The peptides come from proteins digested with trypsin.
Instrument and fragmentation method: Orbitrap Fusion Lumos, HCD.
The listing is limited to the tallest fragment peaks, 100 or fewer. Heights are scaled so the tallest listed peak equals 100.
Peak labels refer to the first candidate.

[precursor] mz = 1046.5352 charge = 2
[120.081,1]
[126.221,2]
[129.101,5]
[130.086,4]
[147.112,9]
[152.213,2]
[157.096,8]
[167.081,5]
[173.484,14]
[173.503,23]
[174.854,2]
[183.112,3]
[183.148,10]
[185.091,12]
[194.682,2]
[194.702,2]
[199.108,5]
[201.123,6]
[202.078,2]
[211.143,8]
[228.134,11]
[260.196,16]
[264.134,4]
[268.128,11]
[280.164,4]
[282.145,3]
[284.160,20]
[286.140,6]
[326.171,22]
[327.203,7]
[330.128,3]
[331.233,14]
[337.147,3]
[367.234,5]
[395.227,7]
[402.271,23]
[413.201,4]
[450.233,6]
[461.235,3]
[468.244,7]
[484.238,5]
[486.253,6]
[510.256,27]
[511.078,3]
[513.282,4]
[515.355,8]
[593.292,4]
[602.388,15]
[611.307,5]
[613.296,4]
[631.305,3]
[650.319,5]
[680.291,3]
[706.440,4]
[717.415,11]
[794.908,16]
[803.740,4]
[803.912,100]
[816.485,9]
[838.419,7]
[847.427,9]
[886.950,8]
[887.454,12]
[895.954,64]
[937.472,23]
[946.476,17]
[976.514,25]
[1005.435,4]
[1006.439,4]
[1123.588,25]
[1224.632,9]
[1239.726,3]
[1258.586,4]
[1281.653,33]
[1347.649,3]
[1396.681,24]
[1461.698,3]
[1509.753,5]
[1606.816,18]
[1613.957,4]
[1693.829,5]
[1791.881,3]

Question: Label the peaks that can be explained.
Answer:
y1+ +K	147.112
y2+ +L	260.196
y3+ +A	331.233
y4+ +A	402.271
y5+ +I	515.355
y6+ +S	602.388
y7+ +D	717.415
y8+ +V	816.485
y9+ +C(+57.02)	976.514
y10+ +F	1123.588
y11+ +T	1224.632
y12+ +G	1281.653
y13+ +D	1396.681
y14+ +L	1509.753
y15+ +P	1606.816
y15++	803.912
y16+ +S	1693.829
y16++	847.427
y17++ +P	895.954
y18++ +T	946.476
b2+ +LS	201.123
b5+ +TPS	486.253
y1-H2O+	129.101
y1-NH3+	130.086
y15-H2O++	794.908
y16-H2O++	838.419
y17-H2O++	886.950
y18-H2O++	937.472
b2-H2O+	183.112
b3-H2O+	284.160
b5-H2O+	468.244
b12-H2O+	1258.586
int. PS-CO	157.096
int. PS-H2O	167.081
int. PL-CO	183.148
int. PS	185.091
int. TP	199.108
int. PL	211.143
int. PSP-H2O	264.134
int. STP-H2O	268.128
int. PSP	282.145
int. STP	286.140
int. PLD	326.171
int. PSPL	395.227
int. SPLD	413.201
int. PLDGT	484.238
int. PSPLD	510.256
int. PLDGTF	631.305
immonium F	120.081
y17-H2O++ iso1	887.454

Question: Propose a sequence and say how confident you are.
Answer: LSTPSPLDGTFC(+57.02)VDSIAALK
Confidence in the match: 0.99

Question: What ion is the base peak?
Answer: That peak, m/z 803.912, is y15++: the last 15 residues (PLDGTFCVDSIAALK), charge 2+.

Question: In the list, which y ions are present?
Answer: y1, y2, y3, y4, y5, y6, y7, y8, y9, y10, y11, y12, y13, y14, y15, y16, y17 and y18.